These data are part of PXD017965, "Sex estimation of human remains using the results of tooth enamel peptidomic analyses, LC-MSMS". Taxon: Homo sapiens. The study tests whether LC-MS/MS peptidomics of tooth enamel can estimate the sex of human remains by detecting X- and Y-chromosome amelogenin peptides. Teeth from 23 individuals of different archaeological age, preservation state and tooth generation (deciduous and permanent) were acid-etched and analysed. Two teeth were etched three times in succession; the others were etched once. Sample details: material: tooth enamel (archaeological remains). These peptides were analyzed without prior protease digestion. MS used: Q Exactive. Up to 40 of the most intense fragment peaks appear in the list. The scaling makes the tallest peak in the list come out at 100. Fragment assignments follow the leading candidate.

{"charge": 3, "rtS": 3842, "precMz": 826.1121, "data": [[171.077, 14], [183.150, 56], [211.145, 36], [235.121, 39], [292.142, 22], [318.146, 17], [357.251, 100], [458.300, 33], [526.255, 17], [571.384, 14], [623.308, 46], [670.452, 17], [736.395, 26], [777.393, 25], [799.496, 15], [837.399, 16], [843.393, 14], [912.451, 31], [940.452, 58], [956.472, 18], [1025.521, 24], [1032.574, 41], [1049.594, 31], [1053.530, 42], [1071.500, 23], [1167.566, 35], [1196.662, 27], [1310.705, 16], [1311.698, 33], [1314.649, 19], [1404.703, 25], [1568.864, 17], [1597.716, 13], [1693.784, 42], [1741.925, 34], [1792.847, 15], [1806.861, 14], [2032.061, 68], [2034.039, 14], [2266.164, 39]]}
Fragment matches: [(357.251, "y3 +PLK"), (458.300, "y4 +T"), (571.384, "y5 +L"), (670.452, "y6 +V"), (799.496, "y7 +E"), (1049.594, "y9 +SY"), (1196.662, "y10 +F"), (1310.705, "y11 +N"), (2032.061, "y18"), (2266.164, "y20 +PH"), (211.145, "b2 +LP"), (736.395, "b7"), (1053.530, "b10 +PGY"), (1806.861, "b16"), (1032.574, "y9-NH3"), (183.150, "a2"), (235.121, "int. PH"), (292.142, "int. HPG"), (318.146, "int. PGY"), (526.255, "int. PHPGH"), (623.308, "int. PPHPGH")]
Hits: {"LPPHPGHPGYINFSYEVLTPLK": "99%"}
Modifications: none
Molecular formula: C119H174N28O30
Calculated monoisotopic mass: 2475.2951 Da
Mass error: +7.8 ppm
Backbone bonds with an ion: 12 of 21
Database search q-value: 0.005
From protein: Amelogenin, X isoform (AMELX, Q99217)
Location: 19-40
Neutral mass: 2475.314 Da
Order not fixed by the main ion series: L1-P2, P3-H4, P5-H7, P8-Y10, S14-Y15, P20-K22